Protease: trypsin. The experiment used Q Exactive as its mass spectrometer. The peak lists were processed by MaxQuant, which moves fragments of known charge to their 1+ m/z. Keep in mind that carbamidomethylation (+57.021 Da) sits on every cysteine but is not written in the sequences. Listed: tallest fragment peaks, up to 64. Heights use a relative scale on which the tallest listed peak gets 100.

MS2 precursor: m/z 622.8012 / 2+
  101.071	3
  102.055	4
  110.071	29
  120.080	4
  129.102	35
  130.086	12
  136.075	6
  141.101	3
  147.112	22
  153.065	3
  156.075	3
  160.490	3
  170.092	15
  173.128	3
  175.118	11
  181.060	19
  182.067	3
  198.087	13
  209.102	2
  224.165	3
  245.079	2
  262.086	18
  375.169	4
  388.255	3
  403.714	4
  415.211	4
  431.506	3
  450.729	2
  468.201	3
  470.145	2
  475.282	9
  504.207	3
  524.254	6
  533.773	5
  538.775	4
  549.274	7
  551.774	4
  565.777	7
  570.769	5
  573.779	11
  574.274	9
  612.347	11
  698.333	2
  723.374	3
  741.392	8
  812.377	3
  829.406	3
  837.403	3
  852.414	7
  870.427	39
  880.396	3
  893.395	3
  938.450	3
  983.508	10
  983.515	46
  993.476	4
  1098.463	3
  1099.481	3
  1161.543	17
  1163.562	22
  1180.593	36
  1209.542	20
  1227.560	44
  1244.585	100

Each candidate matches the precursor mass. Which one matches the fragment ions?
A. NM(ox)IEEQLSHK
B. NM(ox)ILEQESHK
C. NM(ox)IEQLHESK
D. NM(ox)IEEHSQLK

Answer: D
For the b and y ions, the match counts are 9 for A, 6 for B, 8 for C and 11 for D.

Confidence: very high
Identified fragments: p+ at 1244.585; y8+ at 983.515; y7+ at 870.427; y1-H2O+ at 129.102; Imm-H at 110.071; y1+ at 147.112; b2+ at 262.086; b2-CH4SO+ at 198.087; y1-NH3+ at 130.086; y5+ at 612.347; y4+ at 475.282; y6+ at 741.392; y9++ at 565.777; y7-H2O+ at 852.414; Imm-E at 102.055; b3+ at 375.169; Imm-Q at 101.071; y3+ at 388.255; y6-H2O+ at 723.374; b4+ at 504.207